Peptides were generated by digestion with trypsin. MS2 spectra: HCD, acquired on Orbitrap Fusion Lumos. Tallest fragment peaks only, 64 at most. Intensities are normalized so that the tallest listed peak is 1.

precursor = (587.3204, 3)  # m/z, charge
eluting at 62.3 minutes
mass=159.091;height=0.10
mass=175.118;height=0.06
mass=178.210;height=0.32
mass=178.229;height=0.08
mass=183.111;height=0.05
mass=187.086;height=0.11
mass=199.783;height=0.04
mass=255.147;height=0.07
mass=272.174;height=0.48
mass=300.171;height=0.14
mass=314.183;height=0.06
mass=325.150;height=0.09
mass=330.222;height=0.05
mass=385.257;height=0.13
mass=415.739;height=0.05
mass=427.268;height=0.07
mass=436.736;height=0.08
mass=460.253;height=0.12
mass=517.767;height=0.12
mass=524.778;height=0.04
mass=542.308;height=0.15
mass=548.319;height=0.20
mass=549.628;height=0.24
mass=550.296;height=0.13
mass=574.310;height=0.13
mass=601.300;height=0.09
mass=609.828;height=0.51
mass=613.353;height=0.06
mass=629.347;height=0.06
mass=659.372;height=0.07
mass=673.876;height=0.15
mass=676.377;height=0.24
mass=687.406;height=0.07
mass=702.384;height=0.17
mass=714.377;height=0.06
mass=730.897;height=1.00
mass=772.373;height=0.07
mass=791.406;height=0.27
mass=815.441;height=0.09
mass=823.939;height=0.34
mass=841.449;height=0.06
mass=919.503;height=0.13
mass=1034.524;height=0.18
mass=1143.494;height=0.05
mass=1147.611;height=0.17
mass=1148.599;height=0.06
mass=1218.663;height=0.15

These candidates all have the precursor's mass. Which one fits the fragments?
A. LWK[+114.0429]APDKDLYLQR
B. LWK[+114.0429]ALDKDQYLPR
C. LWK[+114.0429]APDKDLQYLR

B. How many b and y ions does each candidate match? 10 for A, 19 for B and 10 for C.

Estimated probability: 0.99
Matched peaks: 159.091 is imm. W, 175.118 is y(1), 255.147 is y(2)-NH3, 272.174 is y(2), 300.171 is b(2), 314.183 is internal-K[+114.0429]A, 385.257 is y(3), 427.268 is internal-K[+114.0429]AL, 460.253 is y(7)^2, 517.767 is y(8)^2, 542.308 is b(3), 548.319 is y(4), 549.628 is y(12)^3, 574.310 is y(9)^2, 609.828 is y(10)^2, 613.353 is b(4), 676.377 is y(5), 730.897 is y(11)^2, 791.406 is y(6), 823.939 is y(12)^2, 841.449 is b(6), 919.503 is y(7), 1034.524 is y(8), 1147.611 is y(9)